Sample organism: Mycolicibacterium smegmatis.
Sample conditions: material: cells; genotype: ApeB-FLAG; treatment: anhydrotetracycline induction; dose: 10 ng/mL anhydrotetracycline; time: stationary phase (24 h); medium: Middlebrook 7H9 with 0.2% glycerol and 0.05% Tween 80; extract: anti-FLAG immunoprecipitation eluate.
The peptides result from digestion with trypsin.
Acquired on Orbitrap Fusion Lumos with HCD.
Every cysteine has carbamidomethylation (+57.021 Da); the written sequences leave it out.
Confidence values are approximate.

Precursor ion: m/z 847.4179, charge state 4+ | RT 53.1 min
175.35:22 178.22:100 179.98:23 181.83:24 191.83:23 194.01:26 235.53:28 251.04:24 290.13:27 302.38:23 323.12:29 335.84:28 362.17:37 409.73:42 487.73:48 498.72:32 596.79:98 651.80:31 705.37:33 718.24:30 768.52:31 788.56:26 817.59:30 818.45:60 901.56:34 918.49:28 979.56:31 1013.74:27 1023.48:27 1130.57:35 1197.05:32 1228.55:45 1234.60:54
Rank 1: LHPTQQILPPGMPGYEEFTLYPGPDM(+15.99)DKAK
Assignment confidence: 0.55
Observed mass: 3385.642 Da
Fragment annotation:
818.45  b7
487.73  y9^2+
1228.55  y22^2+
409.73  b7^2+
362.17  y6^2+
705.37  b6